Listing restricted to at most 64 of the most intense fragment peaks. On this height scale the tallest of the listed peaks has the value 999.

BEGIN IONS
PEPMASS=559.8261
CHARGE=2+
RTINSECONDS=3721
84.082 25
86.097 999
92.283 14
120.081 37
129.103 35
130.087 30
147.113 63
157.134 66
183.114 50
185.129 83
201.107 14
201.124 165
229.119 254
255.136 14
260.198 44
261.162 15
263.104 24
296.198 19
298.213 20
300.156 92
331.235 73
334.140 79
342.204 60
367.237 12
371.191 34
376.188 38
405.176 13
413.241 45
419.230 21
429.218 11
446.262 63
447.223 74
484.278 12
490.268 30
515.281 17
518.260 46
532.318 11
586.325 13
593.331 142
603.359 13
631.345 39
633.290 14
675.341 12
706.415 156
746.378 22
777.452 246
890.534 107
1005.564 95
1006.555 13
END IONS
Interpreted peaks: {"imm K-NH3": 84.082, "imm L/I": 86.097, "imm F": 120.081, "y1-H2O+": 129.103, "y1-NH3+": 130.087, "y1+": 147.113, "int IA-CO": 157.134, "int IA": 185.129, "a2+": 201.124, "b2+": 229.119, "y2+": 260.198, "int LF": 261.162, "int FD": 263.104, "int IAL": 298.213, "int DIA": 300.156, "y3+": 331.235, "int FDA": 334.140, "b3+": 342.204, "int LFD": 376.188, "b4+": 413.241, "y4+": 446.262, "int ALFD": 447.223, "y5+": 593.331, "y6+": 706.415, "y7+": 777.452, "y8+": 890.534, "y9+": 1005.564}
Match: IDIALFDALK
Reliability: 99%
PTMs: none; Precursor error: -0.6 ppm; Explained intensity: 88%; Cleavages seen: 9 of 9; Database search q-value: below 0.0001; Residues whose order the peaks leave open: none

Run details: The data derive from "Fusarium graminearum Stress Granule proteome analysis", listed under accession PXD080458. The sample was prepared from Fusarium graminearum. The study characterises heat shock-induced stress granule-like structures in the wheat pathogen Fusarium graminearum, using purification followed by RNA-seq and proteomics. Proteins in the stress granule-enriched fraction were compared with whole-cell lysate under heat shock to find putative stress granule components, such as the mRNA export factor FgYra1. Sample conditions: extract: stress granule-enriched fraction. Enzyme: trypsin. Recorded on Q Exactive.